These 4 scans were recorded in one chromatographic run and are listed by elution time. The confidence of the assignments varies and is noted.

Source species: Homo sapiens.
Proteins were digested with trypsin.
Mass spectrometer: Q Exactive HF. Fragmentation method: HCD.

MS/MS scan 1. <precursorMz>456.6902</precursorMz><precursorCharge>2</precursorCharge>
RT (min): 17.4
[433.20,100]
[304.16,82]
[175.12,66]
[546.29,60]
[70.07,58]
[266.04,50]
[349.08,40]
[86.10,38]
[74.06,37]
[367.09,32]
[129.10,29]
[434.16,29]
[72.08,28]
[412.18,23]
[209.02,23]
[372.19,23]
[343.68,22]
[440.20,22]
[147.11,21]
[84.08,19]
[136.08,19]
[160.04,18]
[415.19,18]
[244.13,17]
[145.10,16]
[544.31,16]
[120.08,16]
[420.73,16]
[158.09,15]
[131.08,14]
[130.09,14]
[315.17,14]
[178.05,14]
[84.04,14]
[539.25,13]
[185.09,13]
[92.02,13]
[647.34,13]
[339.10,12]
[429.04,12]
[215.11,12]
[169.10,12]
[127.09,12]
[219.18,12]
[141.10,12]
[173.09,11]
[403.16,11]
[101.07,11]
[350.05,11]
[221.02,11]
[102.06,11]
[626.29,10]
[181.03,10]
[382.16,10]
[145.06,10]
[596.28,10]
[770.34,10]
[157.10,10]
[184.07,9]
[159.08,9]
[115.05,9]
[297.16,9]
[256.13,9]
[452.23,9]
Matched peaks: y1 (175.12), y2 (304.16), y3 (433.20), y4 (546.29), y5 (647.34), b2 (209.02), b3 (266.04), b4 (367.09), y1-NH3 (158.09), y3-H2O (415.19), y5-H2O²⁺ (315.17), y6-H2O²⁺ (343.68), y7-H2O²⁺ (372.19), b4-H2O (349.08), a2 (181.03), a4 (339.10), int GG (115.05), int GT-CO (131.08), int GT (159.08), immonium T (74.06), immonium E-H2O (84.04), immonium L/I (86.10), immonium E (102.06)
Sequence: C(triox)GGTLEER
Certainty: good, 85%
Calculated monoisotopic mass: 911.3655 Da
Backbone bonds with an ion: 6 of 7
Stretches of unproven order: C1-G2

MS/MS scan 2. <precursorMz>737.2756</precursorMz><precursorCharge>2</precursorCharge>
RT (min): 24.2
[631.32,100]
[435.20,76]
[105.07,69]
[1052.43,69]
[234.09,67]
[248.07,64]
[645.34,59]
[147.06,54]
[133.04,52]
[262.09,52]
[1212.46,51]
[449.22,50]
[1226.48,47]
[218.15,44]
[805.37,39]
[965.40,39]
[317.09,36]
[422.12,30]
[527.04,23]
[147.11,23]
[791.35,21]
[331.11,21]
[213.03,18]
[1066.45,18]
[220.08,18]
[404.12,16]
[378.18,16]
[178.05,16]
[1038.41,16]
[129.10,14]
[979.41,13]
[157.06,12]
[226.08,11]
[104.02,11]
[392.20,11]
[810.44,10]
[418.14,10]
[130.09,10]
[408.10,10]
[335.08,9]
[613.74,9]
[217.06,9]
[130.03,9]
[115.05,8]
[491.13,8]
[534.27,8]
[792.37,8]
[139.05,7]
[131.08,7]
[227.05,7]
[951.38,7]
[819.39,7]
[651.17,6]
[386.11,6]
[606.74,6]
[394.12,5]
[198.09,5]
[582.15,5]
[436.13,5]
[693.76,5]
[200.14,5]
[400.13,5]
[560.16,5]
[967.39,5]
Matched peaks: y1 (147.11), y2 (218.15), y3 (378.18), y4 (435.20), y6 (645.34), y7 (805.37), y8 (965.40), y9 (1052.43), y10 (1226.48), y10²⁺ (613.74), y11²⁺ (693.76), b2 (248.07), b3 (422.12), y1-H2O (129.10), y1-NH3 (130.09), y2-H2O (200.14), b5-H2O (651.17), a2 (220.08), a3 (394.12), int SC(cam)C(cam) (408.10), int C(cam)C(pam)SC(cam) (582.15), immonium C(cam) (133.04)
Sequence: SC(cam)C(pam)SC(cam)C(cam)PLGC(cam)AK
Certainty: good, 90%
Calculated monoisotopic mass: 1472.5339 Da
Backbone bonds with an ion: 10 of 11
Stretches of unproven order: P7-L8

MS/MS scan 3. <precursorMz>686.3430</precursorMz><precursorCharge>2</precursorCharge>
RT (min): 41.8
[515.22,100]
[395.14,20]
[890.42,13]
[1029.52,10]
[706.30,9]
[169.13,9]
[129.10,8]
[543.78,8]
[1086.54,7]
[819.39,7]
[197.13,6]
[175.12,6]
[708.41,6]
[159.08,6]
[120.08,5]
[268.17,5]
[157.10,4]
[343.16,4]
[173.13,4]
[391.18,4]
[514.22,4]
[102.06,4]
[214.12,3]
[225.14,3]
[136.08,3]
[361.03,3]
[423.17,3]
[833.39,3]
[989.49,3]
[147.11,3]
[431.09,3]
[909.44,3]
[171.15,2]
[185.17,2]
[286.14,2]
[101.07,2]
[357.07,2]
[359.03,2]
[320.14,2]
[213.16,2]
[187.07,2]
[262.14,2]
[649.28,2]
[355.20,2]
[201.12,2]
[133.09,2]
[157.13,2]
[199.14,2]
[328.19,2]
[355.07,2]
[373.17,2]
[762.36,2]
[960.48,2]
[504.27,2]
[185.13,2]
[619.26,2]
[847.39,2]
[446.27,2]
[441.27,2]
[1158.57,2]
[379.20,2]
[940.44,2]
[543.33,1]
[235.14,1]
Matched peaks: y1 (175.12), y5 (706.30), y6 (819.39), y7 (890.42), y8 (989.49), y9 (1086.54), y9²⁺ (543.78), b2 (157.10), b3 (286.14), a2 (129.10), int PVA (268.17), immonium E (102.06)
Sequence: VGEPVALSEEE(cam)R
Certainty: speculative, 25%
Other possibilities: VGEPVALSEE(cam)ER, speculative, 25%; VGEPVALSE(cam)EER, speculative, 25%

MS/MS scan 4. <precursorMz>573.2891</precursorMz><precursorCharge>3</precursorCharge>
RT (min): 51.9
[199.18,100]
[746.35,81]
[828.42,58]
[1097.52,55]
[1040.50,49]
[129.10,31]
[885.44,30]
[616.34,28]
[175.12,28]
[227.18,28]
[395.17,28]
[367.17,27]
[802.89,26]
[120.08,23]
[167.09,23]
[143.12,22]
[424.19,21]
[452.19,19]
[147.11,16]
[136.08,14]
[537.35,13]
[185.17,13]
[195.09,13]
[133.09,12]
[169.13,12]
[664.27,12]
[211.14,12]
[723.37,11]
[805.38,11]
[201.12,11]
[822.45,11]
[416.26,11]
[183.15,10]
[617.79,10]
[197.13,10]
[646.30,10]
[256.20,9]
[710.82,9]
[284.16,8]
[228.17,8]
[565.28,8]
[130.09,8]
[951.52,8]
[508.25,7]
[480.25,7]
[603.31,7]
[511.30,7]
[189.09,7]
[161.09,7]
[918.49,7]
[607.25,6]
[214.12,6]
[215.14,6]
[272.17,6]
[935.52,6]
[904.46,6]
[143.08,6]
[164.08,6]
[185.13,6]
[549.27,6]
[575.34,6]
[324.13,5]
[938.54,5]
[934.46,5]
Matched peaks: y1 (175.12), y3 (416.26), y5 (616.34), y7 (828.42), y9 (1097.52), y9²⁺ (549.27), y10²⁺ (617.79), y11²⁺ (646.30), y12²⁺ (710.82), y13²⁺ (746.35), y14²⁺ (802.89), b2 (227.18), a2 (199.18), int GH-CO (167.09), int LA (185.13), int GH (195.09), int EGH (324.13), int AEGH (395.17)
Sequence: LLAEGHPD(cam)PDAELQR
Certainty: tentative, 55%
Other possibilities: LLAEGHPDPD(cam)AELQR, speculative, 10%; LLAEGH(cam)PDPDAELQR, speculative, 5%